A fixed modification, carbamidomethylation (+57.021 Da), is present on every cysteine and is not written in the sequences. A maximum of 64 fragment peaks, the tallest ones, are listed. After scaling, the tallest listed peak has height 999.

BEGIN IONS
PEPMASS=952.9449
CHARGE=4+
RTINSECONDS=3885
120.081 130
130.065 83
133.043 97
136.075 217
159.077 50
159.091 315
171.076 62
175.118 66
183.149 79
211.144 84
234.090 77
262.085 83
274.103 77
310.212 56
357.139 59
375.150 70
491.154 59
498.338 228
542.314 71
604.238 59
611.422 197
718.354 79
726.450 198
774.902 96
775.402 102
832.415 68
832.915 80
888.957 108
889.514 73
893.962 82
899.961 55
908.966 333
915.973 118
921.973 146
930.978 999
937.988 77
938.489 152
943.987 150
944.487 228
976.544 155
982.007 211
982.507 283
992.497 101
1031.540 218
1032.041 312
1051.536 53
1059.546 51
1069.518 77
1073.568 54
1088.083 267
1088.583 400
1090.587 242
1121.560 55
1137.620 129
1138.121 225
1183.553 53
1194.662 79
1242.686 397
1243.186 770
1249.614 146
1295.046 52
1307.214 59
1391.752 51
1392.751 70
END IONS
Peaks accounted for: 175.118 [y1 +R], 498.338 [y4 +PIL], 611.422 [y5 +L], 726.450 [y6 +D], 889.514 [y7 +Y], 976.544 [y8 +S], 1090.587 [y9 +N], 1391.752 [y12 +STL], 992.497 [y26^3+], 262.085 [b2 +CT], 491.154 [b4 +DN], 604.238 [b5 +L], 1073.568 [y9-NH3], 1295.046 [b23-NH3^2+], 133.043 [a1], 234.090 [a2], 136.075 [imm. Y], 1392.751 [y12 M+1]
Possible sequences:
#1 CTDNLDDPSNADVYKPQLGYISTLNSYDLPILR + a calcium ion in place of two protons (+37.947 Da) (site open) (40%)
Neutral mass: 3807.750 Da

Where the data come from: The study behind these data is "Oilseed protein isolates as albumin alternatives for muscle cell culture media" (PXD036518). Sample details: organism: Brassica napus; material: rapeseed protein isolate; extract: alkaline extraction, acid precipitation, soluble at pH 7.2, ultrafiltration 3 kDa. The digest was prepared with trypsin. Which instrument and fragmentation? Orbitrap Exploris 480 and HCD.